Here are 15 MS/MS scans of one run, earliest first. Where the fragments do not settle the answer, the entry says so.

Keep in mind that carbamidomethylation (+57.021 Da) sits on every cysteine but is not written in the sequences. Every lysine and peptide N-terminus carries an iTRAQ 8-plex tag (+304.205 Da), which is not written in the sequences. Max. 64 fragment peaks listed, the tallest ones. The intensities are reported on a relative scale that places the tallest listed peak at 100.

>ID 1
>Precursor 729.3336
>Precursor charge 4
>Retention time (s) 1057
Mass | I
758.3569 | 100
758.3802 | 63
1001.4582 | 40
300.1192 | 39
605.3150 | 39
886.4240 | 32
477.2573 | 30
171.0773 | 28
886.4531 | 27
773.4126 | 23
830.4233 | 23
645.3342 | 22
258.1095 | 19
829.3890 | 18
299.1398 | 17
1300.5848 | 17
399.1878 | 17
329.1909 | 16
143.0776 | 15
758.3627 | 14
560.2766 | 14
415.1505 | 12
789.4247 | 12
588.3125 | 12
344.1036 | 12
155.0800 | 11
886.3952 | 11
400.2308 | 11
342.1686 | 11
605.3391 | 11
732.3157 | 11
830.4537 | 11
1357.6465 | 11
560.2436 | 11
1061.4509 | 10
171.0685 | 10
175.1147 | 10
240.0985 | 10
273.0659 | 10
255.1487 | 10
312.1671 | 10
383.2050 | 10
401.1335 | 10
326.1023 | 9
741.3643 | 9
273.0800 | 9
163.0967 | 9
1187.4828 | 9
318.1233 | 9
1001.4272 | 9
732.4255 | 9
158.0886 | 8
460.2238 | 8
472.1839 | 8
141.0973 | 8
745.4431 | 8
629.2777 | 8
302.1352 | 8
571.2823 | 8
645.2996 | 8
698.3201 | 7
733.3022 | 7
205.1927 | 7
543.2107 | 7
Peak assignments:
mz,ion
1300.5848,b10
Proposed peptide: QMFSDAGSGDDALDGDDDLVIDIPE
Probability: 0.60

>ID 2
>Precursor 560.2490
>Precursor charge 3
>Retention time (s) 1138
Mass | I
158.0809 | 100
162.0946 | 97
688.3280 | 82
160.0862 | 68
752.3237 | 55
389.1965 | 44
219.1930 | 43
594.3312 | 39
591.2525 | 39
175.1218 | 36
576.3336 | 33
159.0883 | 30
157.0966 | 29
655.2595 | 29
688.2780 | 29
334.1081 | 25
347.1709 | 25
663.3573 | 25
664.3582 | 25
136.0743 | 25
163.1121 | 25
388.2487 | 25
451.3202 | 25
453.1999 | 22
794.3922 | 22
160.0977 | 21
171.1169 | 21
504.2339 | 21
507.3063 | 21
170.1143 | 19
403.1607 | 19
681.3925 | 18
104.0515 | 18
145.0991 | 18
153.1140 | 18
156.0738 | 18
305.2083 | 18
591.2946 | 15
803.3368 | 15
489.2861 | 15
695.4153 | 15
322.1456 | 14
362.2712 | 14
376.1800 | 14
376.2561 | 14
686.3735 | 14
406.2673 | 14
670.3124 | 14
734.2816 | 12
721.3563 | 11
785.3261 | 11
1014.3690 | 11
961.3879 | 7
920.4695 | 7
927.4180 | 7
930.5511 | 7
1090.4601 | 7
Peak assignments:
mz,ion
175.1218,y1
453.1999,y3
655.2595,y5
752.3237,y6
406.2673,b1
507.3063,b2
594.3312,b3
734.2816,y6-H2O
576.3336,b3-H2O
663.3573,b4-H2O
794.3922,b5-H2O
104.0515,immonium M
Proposed peptide: TTSSMDPSDM[+15.9949]MR
Probability: 0.30
Lower-ranked matches: TTSSMDPSDMM[+15.9949]R (0.30)

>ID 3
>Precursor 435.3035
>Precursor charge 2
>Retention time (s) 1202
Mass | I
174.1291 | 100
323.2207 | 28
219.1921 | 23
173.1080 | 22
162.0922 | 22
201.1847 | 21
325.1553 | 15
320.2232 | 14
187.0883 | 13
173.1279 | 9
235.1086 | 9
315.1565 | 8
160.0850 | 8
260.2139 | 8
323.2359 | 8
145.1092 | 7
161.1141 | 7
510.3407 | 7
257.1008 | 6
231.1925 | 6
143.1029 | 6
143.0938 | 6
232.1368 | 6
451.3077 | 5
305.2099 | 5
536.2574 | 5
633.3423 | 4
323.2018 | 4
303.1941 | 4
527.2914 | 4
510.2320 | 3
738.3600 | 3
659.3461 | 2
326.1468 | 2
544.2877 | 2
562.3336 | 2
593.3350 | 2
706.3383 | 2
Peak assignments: nothing assigned
Proposed peptide: unidentified

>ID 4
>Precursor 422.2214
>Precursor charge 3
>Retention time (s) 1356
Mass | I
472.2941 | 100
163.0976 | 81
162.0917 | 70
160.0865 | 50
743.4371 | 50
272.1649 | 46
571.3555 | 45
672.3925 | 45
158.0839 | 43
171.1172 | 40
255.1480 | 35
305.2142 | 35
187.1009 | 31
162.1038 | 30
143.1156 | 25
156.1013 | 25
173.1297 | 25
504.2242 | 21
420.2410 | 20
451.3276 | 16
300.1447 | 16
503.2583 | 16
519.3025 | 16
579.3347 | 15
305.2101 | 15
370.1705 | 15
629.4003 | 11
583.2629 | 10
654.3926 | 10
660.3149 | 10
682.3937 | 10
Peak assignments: nothing assigned
Proposed peptide: no peptide assigned

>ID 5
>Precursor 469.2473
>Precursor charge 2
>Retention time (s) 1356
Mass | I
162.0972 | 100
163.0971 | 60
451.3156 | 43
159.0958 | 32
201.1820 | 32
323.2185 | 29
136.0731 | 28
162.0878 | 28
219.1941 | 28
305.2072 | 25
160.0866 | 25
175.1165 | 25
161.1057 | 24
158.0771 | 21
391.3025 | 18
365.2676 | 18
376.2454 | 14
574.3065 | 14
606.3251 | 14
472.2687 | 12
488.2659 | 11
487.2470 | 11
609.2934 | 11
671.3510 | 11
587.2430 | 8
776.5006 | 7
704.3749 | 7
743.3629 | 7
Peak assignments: nothing assigned
Proposed peptide: none found

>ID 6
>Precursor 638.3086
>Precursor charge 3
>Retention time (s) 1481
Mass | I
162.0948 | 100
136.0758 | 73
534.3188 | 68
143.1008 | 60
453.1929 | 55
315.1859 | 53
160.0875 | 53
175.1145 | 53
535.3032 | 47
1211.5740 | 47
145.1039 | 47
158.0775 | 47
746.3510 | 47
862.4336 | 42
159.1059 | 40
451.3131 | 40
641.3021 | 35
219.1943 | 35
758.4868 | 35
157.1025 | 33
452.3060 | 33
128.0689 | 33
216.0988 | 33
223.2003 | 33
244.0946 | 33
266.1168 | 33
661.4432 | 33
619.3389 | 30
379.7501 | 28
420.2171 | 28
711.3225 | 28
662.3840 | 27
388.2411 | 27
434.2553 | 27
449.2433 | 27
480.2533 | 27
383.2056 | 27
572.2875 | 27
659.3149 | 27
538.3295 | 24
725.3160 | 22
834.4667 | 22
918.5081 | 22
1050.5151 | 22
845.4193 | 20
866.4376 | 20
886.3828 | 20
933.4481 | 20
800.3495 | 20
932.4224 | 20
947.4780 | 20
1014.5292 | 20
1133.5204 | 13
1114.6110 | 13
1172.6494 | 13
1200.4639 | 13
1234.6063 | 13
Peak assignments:
mz,ion
572.2875,y4
659.3149,y5
746.3510,y6
845.4193,y7
534.3188,b2
641.3021,y5-H2O
1050.5151,b8-H2O
136.0758,immonium Y
Proposed peptide: TQTGDSSSVSSFSYR
Probability: 0.80

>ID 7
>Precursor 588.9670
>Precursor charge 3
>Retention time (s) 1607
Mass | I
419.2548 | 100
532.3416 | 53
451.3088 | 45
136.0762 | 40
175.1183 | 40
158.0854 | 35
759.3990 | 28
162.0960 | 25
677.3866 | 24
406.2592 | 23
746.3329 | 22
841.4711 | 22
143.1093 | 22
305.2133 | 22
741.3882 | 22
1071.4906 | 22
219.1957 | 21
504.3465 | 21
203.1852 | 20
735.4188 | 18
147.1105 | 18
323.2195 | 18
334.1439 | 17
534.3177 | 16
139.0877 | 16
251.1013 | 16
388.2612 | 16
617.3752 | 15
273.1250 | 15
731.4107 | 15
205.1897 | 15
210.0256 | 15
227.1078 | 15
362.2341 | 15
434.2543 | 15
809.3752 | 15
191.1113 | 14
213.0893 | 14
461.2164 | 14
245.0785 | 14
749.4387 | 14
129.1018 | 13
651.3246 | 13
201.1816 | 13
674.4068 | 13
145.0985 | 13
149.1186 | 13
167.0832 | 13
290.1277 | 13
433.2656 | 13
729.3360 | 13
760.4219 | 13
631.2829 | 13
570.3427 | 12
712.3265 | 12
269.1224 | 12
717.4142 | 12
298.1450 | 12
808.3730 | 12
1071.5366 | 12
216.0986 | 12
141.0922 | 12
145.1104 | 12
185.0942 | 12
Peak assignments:
mz,ion
175.1183,y1
759.3990,y7
406.2592,b1
749.4387,b4
741.3882,y7-H2O
731.4107,b4-H2O
305.2133,intact tag
Proposed peptide: TLTEPCPLASESR
Probability: 0.40

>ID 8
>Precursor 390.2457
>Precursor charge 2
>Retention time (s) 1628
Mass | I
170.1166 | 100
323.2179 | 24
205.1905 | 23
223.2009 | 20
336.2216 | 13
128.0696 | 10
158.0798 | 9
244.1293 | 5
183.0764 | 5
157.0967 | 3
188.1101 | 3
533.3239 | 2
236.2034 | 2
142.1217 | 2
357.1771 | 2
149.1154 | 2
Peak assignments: nothing assigned
Proposed peptide: no peptide assigned

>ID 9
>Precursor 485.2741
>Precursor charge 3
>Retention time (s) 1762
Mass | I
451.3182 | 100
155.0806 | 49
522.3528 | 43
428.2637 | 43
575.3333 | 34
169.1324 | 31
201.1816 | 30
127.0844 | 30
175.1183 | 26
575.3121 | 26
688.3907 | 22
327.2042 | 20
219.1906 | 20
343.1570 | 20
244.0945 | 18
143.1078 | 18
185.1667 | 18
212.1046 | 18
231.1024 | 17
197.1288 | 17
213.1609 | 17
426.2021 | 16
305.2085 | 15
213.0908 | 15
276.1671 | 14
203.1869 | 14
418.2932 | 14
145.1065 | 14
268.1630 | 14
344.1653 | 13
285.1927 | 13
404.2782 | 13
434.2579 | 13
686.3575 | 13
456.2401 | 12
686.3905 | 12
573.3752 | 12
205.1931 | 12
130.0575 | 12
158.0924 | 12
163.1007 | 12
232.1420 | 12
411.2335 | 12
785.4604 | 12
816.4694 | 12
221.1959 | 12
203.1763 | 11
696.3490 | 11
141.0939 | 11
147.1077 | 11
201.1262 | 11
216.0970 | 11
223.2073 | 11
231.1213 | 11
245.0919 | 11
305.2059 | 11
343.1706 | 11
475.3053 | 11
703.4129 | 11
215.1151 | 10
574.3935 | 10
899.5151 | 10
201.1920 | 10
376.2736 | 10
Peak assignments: nothing assigned
Proposed peptide: no reliable match

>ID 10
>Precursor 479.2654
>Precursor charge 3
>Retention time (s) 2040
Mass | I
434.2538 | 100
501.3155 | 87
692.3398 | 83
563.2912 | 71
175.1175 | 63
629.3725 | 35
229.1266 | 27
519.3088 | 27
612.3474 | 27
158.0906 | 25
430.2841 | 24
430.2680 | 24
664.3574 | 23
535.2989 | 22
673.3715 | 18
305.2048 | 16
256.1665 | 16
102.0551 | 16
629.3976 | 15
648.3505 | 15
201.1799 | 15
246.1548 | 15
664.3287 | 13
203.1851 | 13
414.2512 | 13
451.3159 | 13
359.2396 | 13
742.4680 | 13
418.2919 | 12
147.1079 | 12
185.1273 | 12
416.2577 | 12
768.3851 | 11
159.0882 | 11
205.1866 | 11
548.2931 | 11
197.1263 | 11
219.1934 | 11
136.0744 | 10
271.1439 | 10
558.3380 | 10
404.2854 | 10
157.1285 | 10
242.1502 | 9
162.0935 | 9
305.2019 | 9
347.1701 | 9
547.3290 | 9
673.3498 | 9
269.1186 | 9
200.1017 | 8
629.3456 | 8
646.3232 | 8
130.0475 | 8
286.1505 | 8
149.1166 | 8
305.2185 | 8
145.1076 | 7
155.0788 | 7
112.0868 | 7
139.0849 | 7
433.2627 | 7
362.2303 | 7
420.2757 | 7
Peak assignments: nothing assigned
Proposed peptide: no peptide assigned

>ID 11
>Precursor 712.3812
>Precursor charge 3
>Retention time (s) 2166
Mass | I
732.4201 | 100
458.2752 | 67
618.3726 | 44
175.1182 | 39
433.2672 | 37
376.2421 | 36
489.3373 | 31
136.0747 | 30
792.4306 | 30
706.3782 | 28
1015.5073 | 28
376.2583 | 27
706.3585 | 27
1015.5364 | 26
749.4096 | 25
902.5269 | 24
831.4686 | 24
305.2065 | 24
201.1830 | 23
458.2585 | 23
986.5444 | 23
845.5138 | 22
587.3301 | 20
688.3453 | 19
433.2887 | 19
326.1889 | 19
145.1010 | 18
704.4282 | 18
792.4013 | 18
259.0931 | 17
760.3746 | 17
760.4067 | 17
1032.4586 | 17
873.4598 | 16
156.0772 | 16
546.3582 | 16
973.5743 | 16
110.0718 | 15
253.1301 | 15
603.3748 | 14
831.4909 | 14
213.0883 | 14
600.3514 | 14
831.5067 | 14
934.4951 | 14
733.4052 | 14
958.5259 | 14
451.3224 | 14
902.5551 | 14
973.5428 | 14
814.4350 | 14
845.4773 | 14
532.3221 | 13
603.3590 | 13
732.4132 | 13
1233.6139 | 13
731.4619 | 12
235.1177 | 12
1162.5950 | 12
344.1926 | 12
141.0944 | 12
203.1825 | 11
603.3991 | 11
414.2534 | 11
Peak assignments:
mz,ion
175.1182,y1
458.2752,y4
814.4350,y7
1015.5073,y10
1162.5950,y11
1233.6139,y12
433.2672,b1
546.3582,b2
603.3748,b3
732.4201,b4
831.4909,b5
902.5269,b6
973.5743,b7
344.1926,y3-NH3
704.4282,a4
706.3782,p-H2O³⁺
Proposed peptide: QLGEVAAFGGSNIEPSVR
Probability: 0.98
Elemental formula: C86[13C]7H151N26[15N]O30; Calculated mass: 2134.1325 Da; Intensity explained: 33%; Order not shown by the fragments: G9-S11, N12-E14, P15-V17

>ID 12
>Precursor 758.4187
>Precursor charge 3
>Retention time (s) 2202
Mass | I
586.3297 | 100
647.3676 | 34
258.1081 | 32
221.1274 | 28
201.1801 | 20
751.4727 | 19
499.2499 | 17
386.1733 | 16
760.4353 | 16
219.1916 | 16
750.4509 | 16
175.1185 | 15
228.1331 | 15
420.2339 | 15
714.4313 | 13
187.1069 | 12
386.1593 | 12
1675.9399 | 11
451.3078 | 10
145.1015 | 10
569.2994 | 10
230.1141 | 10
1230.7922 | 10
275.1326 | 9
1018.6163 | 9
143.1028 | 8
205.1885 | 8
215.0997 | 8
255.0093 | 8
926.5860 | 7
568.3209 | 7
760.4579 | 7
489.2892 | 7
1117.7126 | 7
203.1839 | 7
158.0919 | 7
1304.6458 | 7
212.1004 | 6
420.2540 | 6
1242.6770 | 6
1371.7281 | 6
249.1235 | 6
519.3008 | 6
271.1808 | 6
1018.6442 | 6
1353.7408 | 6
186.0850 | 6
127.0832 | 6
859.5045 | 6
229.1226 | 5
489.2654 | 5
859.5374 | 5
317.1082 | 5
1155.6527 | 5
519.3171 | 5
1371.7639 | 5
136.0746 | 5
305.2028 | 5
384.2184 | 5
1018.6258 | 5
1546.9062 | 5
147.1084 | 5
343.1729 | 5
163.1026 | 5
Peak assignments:
mz,ion
175.1185,y1
586.3297,y6
420.2339,b1
519.3008,b2
647.3676,b3
760.4579,b4
859.5045,b5
158.0919,y1-NH3
271.1808,y2-NH3
568.3209,y6-H2O
569.2994,y6-NH3
212.1004,int PGG
Proposed peptide: DVQLVESVGDLMPPGGSLR
Probability: 0.75

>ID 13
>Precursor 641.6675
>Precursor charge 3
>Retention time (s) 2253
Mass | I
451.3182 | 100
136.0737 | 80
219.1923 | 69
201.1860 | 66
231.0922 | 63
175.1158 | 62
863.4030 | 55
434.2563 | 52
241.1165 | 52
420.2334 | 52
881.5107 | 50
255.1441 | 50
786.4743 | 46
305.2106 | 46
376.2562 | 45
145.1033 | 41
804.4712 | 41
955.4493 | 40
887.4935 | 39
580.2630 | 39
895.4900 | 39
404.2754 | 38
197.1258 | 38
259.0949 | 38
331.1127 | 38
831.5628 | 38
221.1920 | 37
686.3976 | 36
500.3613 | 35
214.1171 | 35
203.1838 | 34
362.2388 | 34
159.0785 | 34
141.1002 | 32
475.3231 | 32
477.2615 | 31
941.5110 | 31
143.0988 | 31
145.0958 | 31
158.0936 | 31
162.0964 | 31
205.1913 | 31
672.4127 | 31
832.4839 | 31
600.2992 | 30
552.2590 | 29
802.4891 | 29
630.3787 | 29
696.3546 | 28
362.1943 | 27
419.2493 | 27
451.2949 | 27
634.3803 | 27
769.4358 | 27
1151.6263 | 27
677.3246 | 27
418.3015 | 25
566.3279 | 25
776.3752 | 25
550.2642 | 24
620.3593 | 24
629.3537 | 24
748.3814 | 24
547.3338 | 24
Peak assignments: nothing assigned
Proposed peptide: none found

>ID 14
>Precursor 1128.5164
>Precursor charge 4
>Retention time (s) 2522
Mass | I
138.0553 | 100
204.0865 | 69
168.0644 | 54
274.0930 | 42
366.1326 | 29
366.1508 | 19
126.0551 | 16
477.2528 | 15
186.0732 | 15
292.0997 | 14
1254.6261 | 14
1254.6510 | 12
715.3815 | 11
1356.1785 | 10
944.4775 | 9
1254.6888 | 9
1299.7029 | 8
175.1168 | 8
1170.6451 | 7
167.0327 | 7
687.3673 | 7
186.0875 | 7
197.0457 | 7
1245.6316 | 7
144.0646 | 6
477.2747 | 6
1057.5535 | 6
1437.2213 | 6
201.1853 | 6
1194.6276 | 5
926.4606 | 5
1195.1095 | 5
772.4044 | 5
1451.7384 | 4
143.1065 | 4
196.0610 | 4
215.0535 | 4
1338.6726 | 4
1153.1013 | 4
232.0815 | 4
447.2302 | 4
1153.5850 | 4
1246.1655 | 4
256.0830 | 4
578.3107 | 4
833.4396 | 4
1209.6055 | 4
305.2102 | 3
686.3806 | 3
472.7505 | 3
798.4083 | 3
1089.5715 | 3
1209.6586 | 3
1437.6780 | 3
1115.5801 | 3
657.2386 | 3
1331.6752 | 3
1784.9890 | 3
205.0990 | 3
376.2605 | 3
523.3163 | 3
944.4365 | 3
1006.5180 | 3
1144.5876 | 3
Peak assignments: nothing assigned
Proposed peptide: none found

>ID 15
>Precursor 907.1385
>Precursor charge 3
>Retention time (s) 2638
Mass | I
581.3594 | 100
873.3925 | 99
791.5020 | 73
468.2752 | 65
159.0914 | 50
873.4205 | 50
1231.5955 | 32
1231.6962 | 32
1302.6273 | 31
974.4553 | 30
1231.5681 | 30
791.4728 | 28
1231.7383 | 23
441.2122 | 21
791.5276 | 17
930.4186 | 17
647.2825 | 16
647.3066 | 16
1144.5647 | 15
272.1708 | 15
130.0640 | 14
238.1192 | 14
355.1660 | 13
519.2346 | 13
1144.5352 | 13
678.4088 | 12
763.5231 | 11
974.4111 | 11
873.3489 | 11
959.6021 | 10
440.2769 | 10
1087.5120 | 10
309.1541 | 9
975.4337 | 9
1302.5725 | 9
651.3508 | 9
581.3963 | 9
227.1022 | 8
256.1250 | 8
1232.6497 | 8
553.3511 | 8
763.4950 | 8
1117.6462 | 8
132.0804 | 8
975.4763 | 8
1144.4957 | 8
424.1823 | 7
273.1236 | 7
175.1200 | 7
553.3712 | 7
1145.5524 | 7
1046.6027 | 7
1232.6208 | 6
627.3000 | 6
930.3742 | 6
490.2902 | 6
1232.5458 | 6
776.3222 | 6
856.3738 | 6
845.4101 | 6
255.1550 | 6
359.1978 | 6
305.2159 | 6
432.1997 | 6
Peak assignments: nothing assigned
Proposed peptide: unassigned

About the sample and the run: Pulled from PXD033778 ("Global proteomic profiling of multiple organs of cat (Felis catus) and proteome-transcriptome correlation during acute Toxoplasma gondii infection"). Sample source (organism): Felis catus. Experimental condition: time: 7 days post-infection. Proteolytic enzyme: trypsin. Recorded on TripleTOF 5600.